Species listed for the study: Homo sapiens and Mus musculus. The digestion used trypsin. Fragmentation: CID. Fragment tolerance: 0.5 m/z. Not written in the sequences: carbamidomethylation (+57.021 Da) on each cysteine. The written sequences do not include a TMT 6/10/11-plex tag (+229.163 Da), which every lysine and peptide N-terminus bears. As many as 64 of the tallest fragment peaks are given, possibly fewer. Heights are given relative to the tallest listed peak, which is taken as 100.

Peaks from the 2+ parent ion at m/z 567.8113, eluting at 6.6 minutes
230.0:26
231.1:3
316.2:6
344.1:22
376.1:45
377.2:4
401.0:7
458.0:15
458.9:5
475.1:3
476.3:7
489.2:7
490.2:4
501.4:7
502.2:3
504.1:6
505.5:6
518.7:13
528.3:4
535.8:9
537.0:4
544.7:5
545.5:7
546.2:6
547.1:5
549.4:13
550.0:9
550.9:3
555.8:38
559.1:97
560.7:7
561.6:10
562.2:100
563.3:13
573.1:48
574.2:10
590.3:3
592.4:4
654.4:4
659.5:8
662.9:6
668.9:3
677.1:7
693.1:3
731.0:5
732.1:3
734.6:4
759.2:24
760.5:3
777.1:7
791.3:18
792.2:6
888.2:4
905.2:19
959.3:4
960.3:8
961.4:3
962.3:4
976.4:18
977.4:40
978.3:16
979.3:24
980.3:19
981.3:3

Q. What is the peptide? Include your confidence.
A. NGGDGEK
Assignment confidence: 0.98

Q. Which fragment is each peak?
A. y1 = 376.1, y3 = 562.2, y6 = 791.3, b1 = 344.1, b2 = 401.0, b3 = 458.0, b4 = 573.1, b6 = 759.2, a1 = 316.2, p-18^2 = 559.1, y1 iso1 = 377.2, b3 iso1 = 458.9, y3 iso1 = 563.3, b4 iso1 = 574.2, y6 iso1 = 792.2

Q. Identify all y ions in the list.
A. y1, y3 and y6.

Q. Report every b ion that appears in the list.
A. b1, b2, b3, b4 and b6.